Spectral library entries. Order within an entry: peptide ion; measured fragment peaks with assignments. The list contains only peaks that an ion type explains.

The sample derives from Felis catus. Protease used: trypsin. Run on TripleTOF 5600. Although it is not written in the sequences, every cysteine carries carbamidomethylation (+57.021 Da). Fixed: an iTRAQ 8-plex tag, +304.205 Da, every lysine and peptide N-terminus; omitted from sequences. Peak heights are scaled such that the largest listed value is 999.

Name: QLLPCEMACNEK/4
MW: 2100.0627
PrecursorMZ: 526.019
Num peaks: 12
133.043 90 Imm-C(cam)
305.213 108 tag ion
433.265 999 b1
451.315 347 y1
518.173 39 internal-PCEM
518.363 47 a2
546.362 300 b2
562.361 56 y2-H2O
580.367 89 y2
659.430 94 b3
694.402 56 y3
925.473 42 y5
Match confidence: very high

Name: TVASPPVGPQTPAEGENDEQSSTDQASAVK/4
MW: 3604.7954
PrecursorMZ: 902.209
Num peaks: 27
283.138 268 internal-GPQ
294.181 156 internal-PPV
298.137 100 internal-PAE
305.211 179 tag ion
351.201 135 internal-PPVG
384.185 134 internal-GPQT
406.255 309 b1
451.317 988 y1
477.339 115 a2
505.317 280 b2
548.375 111 a3
550.386 360 y2
645.379 404 b4-H2O
649.354 95 y10++
663.405 999 b4
708.446 394 y4
742.441 134 b5-H2O
760.449 125 b5
779.483 301 y5
907.536 144 y6
956.562 450 b7
1013.605 90 b8
1022.560 190 y7
1123.628 134 y8
1210.650 89 y9
1238.695 78 b10
1297.700 89 y10
Match confidence: very high